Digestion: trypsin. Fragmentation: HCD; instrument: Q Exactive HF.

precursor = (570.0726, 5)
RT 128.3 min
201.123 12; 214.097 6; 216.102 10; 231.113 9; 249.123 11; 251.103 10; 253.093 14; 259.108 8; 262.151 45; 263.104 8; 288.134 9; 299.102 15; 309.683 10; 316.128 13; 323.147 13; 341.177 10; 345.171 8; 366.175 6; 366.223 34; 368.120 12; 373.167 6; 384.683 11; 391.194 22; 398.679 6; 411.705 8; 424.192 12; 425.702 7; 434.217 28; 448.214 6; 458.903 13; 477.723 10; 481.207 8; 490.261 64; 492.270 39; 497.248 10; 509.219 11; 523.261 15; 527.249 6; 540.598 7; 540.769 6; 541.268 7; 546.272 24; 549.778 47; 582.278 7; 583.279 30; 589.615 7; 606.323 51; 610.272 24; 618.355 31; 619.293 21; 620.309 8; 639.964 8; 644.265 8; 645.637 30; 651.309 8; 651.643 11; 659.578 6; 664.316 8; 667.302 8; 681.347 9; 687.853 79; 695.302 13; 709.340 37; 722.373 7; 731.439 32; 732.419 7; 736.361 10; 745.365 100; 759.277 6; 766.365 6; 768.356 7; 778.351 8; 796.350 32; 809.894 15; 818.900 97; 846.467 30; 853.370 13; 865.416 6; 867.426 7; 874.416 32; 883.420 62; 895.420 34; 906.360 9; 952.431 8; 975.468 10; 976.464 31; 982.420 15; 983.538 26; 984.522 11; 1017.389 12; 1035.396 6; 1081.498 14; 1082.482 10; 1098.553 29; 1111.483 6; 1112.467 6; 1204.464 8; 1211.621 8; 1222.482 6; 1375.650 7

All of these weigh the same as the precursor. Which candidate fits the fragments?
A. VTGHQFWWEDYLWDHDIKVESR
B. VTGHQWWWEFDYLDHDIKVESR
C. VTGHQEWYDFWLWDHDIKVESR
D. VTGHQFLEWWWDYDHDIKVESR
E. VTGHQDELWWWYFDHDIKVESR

Answer: B
b and y ions matched to peaks: 15 for A, 27 for B, 14 for C, 15 for D and 14 for E.

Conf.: near certain
Ion assignments: 262.151 y2; 391.194 y3; 490.261 y4; 618.355 y5; 309.683 y5^2; 731.439 y6; 366.223 y6^2; 846.467 y7; 492.270 y8^2; 1098.553 y9; 549.778 y9^2; 606.323 y10^2; 687.853 y11^2; 458.903 y11^3; 745.365 y12^2; 497.248 y12^3; 818.900 y13^2; 546.272 y13^3; 883.420 y14^2; 976.464 y15^2; 651.309 y15^3; 201.123 b2; 523.261 b5; 709.340 b6; 895.420 b7; 448.214 b7^2; 1081.498 b8; 540.769 y9-H2O^2; 541.268 y9-NH3^2; 736.361 y12-H2O^2; 809.894 y13-H2O^2; 874.416 y14-H2O^2; 681.347 a6; 867.426 a7; 253.093 int. DH; 263.104 int. FD; 288.134 int. WE-CO; 316.128 int. WE; 323.147 int. GHQ; 345.171 int. WW-CO; 366.175 int. LDH; 368.120 int. DHD; 373.167 int. WW; 424.192 int. TGHQ; 481.207 int. LDHD; 651.643 y15^3 13C